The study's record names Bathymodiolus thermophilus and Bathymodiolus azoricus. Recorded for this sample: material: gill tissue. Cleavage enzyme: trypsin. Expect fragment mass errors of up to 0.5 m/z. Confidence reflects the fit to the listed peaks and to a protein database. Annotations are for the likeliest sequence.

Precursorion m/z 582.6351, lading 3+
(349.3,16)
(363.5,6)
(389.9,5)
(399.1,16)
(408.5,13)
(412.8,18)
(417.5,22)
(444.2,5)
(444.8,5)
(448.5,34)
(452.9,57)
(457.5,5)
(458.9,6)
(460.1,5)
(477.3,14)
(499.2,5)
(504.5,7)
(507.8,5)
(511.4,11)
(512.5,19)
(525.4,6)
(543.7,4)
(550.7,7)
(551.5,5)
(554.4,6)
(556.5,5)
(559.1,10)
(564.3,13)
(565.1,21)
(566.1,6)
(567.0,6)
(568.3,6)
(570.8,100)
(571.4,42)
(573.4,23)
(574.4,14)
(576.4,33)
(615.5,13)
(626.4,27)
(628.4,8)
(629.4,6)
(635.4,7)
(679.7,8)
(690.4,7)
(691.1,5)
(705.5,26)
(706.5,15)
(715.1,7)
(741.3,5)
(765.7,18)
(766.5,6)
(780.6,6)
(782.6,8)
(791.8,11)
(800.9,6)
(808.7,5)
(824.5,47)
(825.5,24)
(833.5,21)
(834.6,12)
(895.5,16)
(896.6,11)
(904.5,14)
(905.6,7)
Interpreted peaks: 349.3 is y3+ +TTK; 477.3 is y4+ +Q; 576.4 is y5+ +V; 705.5 is y6+ +E; 833.5 is y7+ +Q; 417.5 is y7++; 904.5 is y8+ +A; 452.9 is y8++; 615.5 is y11++ +EPV; 679.7 is y12++ +K; 715.1 is y13++ +A; 765.7 is y14++ +T; 457.5 is b9++; 635.4 is b12++ +QEV; 628.4 is b6-H2O+; 824.5 is b8-H2O+; 412.8 is b8-H2O++; 895.5 is b9-H2O+; 448.5 is b9-H2O++; 512.5 is b10-H2O++; 626.4 is b12-H2O++; 706.5 is y6+ isotope; 825.5 is b8-H2O+ isotope; 834.6 is y7+ isotope; 896.6 is b9-H2O+ isotope; 905.6 is y8+ isotope
Possible sequences: {"ESTAKEPVAQEVQTTK": "99%"}
Elemental formula: C73H124N20O29
Intensity explained: 54%
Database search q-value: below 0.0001
Precursor neutral mass: 1744.883 Da